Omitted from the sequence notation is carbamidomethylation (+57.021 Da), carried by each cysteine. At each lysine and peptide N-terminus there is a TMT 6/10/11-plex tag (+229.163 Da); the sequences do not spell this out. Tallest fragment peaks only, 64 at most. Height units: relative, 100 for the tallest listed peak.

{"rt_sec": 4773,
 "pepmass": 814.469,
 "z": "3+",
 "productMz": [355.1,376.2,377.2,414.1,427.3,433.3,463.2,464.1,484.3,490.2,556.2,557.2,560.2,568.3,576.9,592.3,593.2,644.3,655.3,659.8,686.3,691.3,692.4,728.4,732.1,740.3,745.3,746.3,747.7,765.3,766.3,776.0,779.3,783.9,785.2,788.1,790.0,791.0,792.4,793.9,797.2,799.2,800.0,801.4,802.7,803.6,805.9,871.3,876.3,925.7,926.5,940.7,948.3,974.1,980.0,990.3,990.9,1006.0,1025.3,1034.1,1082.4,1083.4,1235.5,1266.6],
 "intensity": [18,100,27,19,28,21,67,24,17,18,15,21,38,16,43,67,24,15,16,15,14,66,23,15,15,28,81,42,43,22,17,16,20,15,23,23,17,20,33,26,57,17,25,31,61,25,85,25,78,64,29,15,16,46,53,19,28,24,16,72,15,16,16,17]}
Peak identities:
ion	m/z
y1 +K	376.2
y2 +S	463.2
y3 +E	592.3
y4 +V	691.3
y6 +QE	948.3
b3 +LTL	557.2
b4 +S	644.3
b5 +T	745.3
b10^2	576.9
b13^2 +LDL	747.7
b15^2 +QE	876.3
b16^2 +V	925.7
y1+i	377.2
y2+i	464.1
y3+i	593.2
y4+i	692.4
b5+i	746.3
Proposed peptides: {"LTLSTPPAAALDLQEVESK": "firm"}
Calculated monoisotopic mass: 2440.3831 Da
Bond coverage: 9 of 18
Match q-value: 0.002
From protein: Sorting nexin-18 (SNX18, Q96RF0)
Location: 409-427
Observed mass: 2440.385 Da
Specificity: one end was not made by the enzyme

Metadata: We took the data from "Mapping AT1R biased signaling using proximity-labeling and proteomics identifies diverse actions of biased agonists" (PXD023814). Taxonomy: Homo sapiens. Recorded for this sample: material: cells (streptavidin-enriched proximity-labeled proteins); genotype: doxycycline-inducible AT1R-APEX overexpression; extract: biotin-streptavidin enrichment; method: TMT multiplexed labeling, Orbitrap. Proteolytic enzyme: trypsin. These are CID spectra. Fragments were measured at unit resolution, so match them within 0.5 m/z.